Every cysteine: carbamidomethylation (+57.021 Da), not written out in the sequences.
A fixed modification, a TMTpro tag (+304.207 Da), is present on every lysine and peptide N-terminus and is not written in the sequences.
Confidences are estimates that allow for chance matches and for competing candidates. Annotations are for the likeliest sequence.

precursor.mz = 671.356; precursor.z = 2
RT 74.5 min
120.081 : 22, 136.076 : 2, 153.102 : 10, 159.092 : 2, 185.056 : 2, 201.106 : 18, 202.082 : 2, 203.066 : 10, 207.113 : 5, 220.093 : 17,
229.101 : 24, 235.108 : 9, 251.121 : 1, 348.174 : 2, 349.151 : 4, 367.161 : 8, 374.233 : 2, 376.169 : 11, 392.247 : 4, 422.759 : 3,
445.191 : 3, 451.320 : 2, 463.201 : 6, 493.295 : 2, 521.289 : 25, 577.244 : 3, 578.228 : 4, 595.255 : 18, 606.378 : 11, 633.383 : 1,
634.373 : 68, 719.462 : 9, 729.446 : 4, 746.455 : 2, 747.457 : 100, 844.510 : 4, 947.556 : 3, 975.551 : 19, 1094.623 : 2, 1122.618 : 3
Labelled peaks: y2 220.093, y3 367.161, y5 595.255, b1 392.247, b2 521.289, b3 634.373, b4 747.457, b5 844.510, b6 975.551, b7 1122.618, y2-H2O 202.082, y2-NH3 203.066, y3-H2O 349.151, y5-H2O 577.244, y5-NH3 578.228, b4-H2O 729.446, a2 493.295, a3 606.378, a4 719.462, a6 947.556, a7 1094.623, internal PM-CO 201.106, internal FS-CO 207.113, internal PM 229.101, internal FS 235.108, internal PMF 376.169, internal PMFS 463.201, imm. F 120.081
First choice: SEIIPMFSN (confidence 0.99)
Formula: C54[13C]7H97N11[15N]2O18S; Backbone bonds with an ion: 7 of 8; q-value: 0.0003; Protein match: Serine/threonine-protein phosphatase 2A 65 kDa regulatory subunit A alpha isoform (Ppp2r1a, Q76MZ3); Taxon: Mus musculus; Neutral mass: 1340.697 Da; Termini: one end was not made by the enzyme

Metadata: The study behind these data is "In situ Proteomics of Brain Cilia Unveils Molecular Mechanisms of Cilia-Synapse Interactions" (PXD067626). Taxon: Mus musculus. Conditions of this sample: extract: streptavidin-enriched biotinylated proteins; fraction: fraction 6. Proteins were proteolysed with trypsin. The technique used to fragment the peptides was HCD.